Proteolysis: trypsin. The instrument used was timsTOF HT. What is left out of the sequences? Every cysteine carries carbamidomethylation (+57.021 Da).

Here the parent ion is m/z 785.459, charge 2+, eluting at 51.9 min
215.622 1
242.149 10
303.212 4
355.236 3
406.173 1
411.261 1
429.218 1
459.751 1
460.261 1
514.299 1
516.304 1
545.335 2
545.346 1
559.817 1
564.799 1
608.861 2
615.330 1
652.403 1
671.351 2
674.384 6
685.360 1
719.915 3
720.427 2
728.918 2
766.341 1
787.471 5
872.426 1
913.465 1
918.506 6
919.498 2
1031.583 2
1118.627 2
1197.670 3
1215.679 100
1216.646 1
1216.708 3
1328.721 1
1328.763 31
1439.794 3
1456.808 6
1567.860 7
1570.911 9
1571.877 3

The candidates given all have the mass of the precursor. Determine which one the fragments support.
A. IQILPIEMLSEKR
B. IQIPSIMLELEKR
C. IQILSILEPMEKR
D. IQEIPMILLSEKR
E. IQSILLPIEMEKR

Candidate B. Matched b and y ions: 7 for A, 17 for B, 7 for C, 5 for D and 5 for E.

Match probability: 99%
Matched peaks: y2 = 303.212; y4 = 545.346; y5 = 674.384; y6 = 787.471; y7 = 918.506; y7(2+) = 459.751; y8 = 1031.583; y8(2+) = 516.304; y9 = 1118.627; y9(2+) = 559.817; y10 = 1215.679; y11 = 1328.763; y12 = 1456.808; y12(2+) = 728.918; b2 = 242.149; b3 = 355.236; b6 = 652.403; y10-H2O = 1197.670; y12-NH3 = 1439.794; y12-H2O(2+) = 719.915; internal IPSI = 411.261; internal PSIM = 429.218